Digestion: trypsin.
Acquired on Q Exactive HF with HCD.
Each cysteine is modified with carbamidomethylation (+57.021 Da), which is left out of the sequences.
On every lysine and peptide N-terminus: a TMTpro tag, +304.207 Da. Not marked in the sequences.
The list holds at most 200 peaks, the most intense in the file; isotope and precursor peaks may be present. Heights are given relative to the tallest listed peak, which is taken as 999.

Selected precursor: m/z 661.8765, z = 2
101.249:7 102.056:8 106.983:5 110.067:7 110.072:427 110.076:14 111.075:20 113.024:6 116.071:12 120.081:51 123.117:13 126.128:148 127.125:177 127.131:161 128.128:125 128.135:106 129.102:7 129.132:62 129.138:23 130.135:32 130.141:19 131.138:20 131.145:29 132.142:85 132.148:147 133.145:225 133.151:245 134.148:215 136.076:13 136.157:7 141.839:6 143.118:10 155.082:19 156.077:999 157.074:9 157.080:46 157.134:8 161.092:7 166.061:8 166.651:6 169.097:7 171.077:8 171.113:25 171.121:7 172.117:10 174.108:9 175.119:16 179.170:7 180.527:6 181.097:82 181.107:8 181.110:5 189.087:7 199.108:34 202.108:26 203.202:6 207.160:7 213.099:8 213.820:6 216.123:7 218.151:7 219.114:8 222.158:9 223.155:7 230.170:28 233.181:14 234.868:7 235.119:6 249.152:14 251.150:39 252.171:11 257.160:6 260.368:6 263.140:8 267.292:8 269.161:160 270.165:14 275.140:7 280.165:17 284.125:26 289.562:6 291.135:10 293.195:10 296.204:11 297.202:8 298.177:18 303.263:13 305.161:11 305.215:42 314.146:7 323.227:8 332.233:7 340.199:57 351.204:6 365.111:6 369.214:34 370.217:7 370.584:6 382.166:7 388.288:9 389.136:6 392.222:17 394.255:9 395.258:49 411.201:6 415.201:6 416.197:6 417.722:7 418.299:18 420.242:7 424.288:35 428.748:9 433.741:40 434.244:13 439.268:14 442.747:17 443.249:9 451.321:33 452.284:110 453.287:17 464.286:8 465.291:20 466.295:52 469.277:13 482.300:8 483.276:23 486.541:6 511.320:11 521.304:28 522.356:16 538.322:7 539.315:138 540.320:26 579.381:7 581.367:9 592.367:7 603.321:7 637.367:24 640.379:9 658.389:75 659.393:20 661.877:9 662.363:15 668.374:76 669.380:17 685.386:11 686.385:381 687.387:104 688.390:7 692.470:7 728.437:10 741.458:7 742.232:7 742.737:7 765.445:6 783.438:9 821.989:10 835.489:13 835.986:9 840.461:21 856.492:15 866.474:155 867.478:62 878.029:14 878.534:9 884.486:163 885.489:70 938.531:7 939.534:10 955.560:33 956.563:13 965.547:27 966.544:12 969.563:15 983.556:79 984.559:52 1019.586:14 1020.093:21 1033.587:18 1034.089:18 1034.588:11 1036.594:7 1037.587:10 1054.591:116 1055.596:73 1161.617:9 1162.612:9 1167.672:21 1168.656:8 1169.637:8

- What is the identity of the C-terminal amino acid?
  H (histidine).

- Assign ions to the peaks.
  110.07: Imm-H | 111.08: Imm-H isotope | 120.08: Imm-F | 126.13: tag reporter | 127.13: tag reporter | 127.13: tag reporter | 128.13: tag reporter | 128.14: tag reporter | 129.13: tag reporter | 129.14: tag reporter | 130.14: tag reporter | 130.14: tag reporter | 131.14: tag reporter | 131.15: tag reporter | 132.14: tag reporter | 132.15: tag reporter | 133.15: tag reporter | 133.15: tag reporter | 134.15: tag reporter | 143.12: int(VA-28) | 156.08: y1 | 157.08: y1 isotope | 171.11: int(VA) | 181.10: int(PT-18) | 199.11: int(PT) | 251.15: y2-18 | 269.16: y2 | 270.17: y2 isotope | 280.17: int(PTV-18) | 298.18: int(PTV) | 305.22: whole tag | 340.20: y3 | 369.21: int(PTVA) | 370.22: int(PTVA) isotope | 424.29: a1 | 439.27: y4 | 452.28: b1 | 453.29: b1 isotope | 482.30: int(PTVAL) | 511.32: a2 | 521.30: b2-18 | 539.32: b2 | 540.32: b2 isotope | 637.37: y6 | 658.39: a3 | 659.39: a3 isotope | 661.88: prec^2 | 668.37: b3-18 | 669.38: b3-18 isotope | 686.39: b3 | 687.39: b3 isotope | 688.39: b3 2nd isotope | 783.44: b4 | 856.49: a5 | 866.47: b5-18 | 867.48: b5-18 isotope | 884.49: b5 | 885.49: b5 isotope | 955.56: a6 | 956.56: a6 isotope | 965.55: b6-18 | 966.54: b6-18 isotope | 983.56: b6 | 984.56: b6 isotope | 1054.59: b7 | 1055.60: b7 isotope | 1167.67: b8

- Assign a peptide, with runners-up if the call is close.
  - FSFPTVALH: 99%

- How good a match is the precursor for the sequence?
  The mass error is +2.2 ppm, as the calculated m/z is 661.8750.